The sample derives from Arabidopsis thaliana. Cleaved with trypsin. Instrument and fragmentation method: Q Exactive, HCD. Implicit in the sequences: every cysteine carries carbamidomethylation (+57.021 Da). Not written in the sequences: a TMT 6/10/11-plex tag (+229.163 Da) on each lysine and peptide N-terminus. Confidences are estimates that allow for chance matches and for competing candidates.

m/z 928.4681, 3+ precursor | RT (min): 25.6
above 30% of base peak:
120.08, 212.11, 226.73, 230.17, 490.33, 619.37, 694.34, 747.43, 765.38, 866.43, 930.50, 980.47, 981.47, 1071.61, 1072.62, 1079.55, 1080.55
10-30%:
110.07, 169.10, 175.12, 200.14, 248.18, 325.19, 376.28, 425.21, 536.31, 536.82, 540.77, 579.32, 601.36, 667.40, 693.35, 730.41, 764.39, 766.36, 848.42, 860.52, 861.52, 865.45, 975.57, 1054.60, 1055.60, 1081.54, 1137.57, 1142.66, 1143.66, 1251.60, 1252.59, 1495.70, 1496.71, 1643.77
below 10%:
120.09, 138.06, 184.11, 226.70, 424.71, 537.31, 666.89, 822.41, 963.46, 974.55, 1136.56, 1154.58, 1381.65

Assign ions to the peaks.
120.08 immonium F; 169.10 AP internal; 184.11 PN-CO internal; 212.11 PN internal; 230.17 cleaved tag; 325.19 PNI internal; 376.28 y1+; 490.33 y2+; 536.31 y7++; 536.82 y7++ M+1; 537.31 y7++ M+2; 579.32 b3+; 601.36 y3-H2O+; 619.37 y3+; 694.34 b4+; 730.41 y4-NH3+; 747.43 y4+; 765.38 b5+; 848.42 b6-H2O+; 860.52 y5+; 861.52 y5+ M+1; 866.43 b6+; 963.46 b7-NH3+; 974.55 y6+; 980.47 b7+; 981.47 b7+ M+1; 1054.60 y7-NH3+; 1071.61 y7+; 1072.62 y7+ M+1; 1079.55 b8+; 1080.55 b8+ M+1; 1081.54 b8+ M+2; 1136.56 b9+; 1142.66 y8+; 1143.66 y8+ M+1; 1251.60 b10+; 1252.59 b10+ M+1

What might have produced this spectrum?
1. YGQ[+0.9840]DATNVGDEGGFAPNIQENK | 85%
2. YGQDATN[+0.9840]VGDEGGFAPNIQENK | 10%
The peaks do not settle the modification site.

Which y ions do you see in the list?
y1, y2, y3, y4, y5, y6, y7 and y8.

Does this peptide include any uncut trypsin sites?
Missed cleavages: none.

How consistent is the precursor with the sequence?
With a calculated m/z of 928.4557, the error comes to +13.4 ppm.

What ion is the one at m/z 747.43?
The peak at m/z 747.43 comes from y4+, that is, the last 4 residues (QENK), charge 1+.